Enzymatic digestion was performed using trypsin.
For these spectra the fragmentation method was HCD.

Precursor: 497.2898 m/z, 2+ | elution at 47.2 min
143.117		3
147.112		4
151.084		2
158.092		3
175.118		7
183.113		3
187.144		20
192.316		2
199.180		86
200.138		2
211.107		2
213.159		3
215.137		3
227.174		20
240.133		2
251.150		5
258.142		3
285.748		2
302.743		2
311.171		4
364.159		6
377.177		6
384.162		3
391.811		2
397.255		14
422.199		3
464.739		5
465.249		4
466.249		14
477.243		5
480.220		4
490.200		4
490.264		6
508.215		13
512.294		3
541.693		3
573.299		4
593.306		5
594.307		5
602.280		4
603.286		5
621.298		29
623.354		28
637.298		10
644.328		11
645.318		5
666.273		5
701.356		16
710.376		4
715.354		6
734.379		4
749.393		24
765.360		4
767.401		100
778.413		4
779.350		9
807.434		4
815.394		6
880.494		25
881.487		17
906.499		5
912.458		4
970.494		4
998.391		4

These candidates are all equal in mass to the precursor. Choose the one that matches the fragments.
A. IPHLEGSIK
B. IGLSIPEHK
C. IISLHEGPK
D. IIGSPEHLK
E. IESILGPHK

Answer: D

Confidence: 99%
Annotation: y1 = 147.112, a2 = 199.180, b2 = 227.174, int. IGS-18 = 240.133, int. HL = 251.150, int. IGS = 258.142, int. PEH = 364.159, y3 = 397.255, int. PEHL = 477.243, y5 = 623.354, y6 = 710.376, b7 = 734.379, y7-18 = 749.393, y7 = 767.401, y8 = 880.494